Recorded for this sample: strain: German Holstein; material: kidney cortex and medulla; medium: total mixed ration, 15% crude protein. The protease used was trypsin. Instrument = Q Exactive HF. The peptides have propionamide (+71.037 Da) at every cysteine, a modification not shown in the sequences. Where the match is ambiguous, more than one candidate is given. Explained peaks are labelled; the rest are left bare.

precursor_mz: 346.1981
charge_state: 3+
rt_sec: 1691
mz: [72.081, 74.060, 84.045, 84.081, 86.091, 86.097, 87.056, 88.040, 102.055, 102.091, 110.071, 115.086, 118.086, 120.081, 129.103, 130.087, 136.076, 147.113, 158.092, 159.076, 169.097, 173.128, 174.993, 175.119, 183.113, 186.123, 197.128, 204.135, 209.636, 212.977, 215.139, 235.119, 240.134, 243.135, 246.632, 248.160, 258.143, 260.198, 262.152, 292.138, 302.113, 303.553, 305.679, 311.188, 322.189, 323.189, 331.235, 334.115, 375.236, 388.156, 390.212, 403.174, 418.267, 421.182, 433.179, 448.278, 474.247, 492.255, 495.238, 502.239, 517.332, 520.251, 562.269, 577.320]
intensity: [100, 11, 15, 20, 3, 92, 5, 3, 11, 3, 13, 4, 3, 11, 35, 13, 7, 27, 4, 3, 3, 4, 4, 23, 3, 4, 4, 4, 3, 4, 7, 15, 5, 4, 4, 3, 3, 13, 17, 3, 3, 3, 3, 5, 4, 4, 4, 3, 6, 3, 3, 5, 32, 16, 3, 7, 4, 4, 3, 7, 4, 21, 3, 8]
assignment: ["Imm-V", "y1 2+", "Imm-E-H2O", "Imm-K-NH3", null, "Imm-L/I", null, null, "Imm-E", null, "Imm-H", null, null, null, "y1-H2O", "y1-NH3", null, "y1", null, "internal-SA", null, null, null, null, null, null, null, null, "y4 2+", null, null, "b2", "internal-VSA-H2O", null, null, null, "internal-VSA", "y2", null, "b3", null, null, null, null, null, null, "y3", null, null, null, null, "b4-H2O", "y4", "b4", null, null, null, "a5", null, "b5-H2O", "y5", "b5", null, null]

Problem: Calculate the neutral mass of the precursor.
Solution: 1035.572 Da. Working: subtract the proton mass 1.00728 from the m/z, then multiply by 3.

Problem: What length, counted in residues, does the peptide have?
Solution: Residues: 10.

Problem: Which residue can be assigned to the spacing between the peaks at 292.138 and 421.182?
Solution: Difference 129.044, in line with glutamate (E) (residue mass 129.043).

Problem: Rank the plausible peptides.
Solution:
#1 PHGEVVSAIK (prob. 99%)

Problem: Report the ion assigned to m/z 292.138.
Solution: m/z 292.138 is labelled b3, which refers to the first 3 residues (PHG), charge 1+.